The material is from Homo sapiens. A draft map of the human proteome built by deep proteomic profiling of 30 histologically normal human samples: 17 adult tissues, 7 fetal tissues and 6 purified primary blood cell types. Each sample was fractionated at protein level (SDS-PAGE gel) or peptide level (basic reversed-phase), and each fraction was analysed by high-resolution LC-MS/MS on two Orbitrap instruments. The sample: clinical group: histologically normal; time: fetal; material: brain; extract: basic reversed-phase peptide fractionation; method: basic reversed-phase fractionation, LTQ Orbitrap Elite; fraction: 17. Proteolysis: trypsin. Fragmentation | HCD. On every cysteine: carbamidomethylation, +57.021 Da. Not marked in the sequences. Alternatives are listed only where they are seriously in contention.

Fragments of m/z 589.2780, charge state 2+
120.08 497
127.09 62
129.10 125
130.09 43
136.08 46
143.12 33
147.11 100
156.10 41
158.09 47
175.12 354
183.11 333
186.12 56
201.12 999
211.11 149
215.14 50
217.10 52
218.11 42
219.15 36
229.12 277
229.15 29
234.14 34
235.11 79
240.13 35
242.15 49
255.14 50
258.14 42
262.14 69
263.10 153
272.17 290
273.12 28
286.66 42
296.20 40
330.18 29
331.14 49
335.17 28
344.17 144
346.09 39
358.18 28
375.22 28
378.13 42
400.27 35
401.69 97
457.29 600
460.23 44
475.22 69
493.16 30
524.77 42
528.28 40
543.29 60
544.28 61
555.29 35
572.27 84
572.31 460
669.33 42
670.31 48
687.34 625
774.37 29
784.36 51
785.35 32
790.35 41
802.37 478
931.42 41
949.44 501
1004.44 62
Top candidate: EVFDN(deam)DGKPR (high)
Mods: deamidation on N5
Formula: C50H76N14O19
Theoretical neutral mass: 1176.5411 Da
Explained intensity: 78%
Source protein: Protein phosphatase 3 catalytic subunit alpha (PPP3CA, Q08209)
Residues whose order the peaks leave open: E1-V2
Annotated peaks: 175.12 -> y_1; 272.17 -> y_2; 400.27 -> y_3; 457.29 -> y_4; 572.31 -> y_5; 286.66 -> y_5(2+); 687.34 -> y_6; 344.17 -> y_6(2+); 802.37 -> y_7; 401.69 -> y_7(2+); 949.44 -> y_8; 475.22 -> y_8(2+); 229.12 -> b_2; 158.09 -> y_1-NH3; 255.14 -> y_2-NH3; 555.29 -> y_5-NH3; 669.33 -> y_6-H2O; 670.31 -> y_6-NH3; 335.17 -> y_6-H2O(2+); 784.36 -> y_7-H2O; 785.35 -> y_7-NH3; 931.42 -> y_8-H2O; 211.11 -> b_2-H2O; 358.18 -> b_3-H2O; 201.12 -> a_2; 186.12 -> internal GK; 235.11 -> internal FD-CO; 263.10 -> internal FD; 346.09 -> internal DN(deam)D; 378.13 -> internal FDN(deam); 493.16 -> internal FDN(deam)D; 120.08 -> F immonium